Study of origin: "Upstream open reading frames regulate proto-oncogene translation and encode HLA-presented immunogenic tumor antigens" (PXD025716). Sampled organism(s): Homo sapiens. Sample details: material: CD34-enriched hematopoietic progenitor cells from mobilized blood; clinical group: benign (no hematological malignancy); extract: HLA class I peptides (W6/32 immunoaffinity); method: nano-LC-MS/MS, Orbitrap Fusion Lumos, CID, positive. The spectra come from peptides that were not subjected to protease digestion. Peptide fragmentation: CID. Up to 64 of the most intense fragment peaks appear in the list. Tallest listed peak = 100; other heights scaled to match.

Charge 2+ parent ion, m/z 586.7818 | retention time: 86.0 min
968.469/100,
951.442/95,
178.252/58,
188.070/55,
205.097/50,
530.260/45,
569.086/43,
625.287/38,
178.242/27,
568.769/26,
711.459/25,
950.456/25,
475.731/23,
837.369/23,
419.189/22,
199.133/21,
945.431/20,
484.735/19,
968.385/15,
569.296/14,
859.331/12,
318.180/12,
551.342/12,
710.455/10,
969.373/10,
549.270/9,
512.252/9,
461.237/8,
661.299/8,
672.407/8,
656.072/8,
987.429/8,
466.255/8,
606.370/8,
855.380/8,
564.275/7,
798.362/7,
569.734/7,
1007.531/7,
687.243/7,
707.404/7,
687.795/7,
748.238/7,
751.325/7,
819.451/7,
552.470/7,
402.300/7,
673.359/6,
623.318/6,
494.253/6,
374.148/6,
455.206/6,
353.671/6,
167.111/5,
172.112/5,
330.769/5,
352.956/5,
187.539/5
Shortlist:
1) QVFHMPDLW - 0.99
Modifications: none
Elemental formula: C56H77N13O13S
Theoretical neutral mass: 1171.5485 Da
Mass error: +0.5 ppm
Matched intensity: 50%
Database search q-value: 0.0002
Source protein: F-box/LRR-repeat protein 3 (FBXL3, Q9UKT7)
Residues: 68-76
Protein's organism: Homo sapiens
Measured neutral mass: 1171.549 Da
Ions assigned:
205.097	y(1)
318.180	y(2)
419.189	b(7)-H2O++
475.731	b(8)-H2O++
484.735	b(8)++
494.253	b(4)-H2O
512.252	y(4)-H2O
530.260	y(4)
625.287	b(5)-H2O
661.299	y(5)
798.362	y(6)
837.369	b(7)-H2O
855.380	b(7)
945.431	y(7)
950.456	b(8)-H2O
951.442	b(8)-NH3
968.469	b(8)